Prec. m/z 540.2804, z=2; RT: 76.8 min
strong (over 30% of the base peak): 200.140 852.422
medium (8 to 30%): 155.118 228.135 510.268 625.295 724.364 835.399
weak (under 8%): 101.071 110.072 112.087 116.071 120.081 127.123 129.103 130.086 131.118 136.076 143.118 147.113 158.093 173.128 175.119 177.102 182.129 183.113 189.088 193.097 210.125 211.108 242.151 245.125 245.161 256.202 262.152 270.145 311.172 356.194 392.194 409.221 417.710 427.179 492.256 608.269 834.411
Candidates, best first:
1. (+57.02)-GLQVDTFSR (65%)
Peak identities:
- a2, 200.140
- y7, 852.422
- b2, 228.135
- y6, 724.364
- y4, 510.268
- y5, 625.295
- y7-17, 835.399
- immonium Q, 101.071
- y1, 175.119
- immonium F, 120.081
- b3, 356.194
- y7-18, 834.411
- y7-18^2, 417.710
- y3, 409.221
- y2, 262.152
- internal-LQ, 242.151
- y2-17, 245.125
- y1-17, 158.093
- immonium R-17, 112.087
- y3-17, 392.194
- b2-18, 210.125
- y5-17, 608.269
- y4-18, 492.256

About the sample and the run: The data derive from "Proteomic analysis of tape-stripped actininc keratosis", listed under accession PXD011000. organism=Homo sapiens. Conditions of this sample: material: skin stratum corneum (tape strip); clinical group: actinic keratosis lesion. The proteins underwent trypsin digestion. Recorded with HCD fragmentation (instrument: Q Exactive).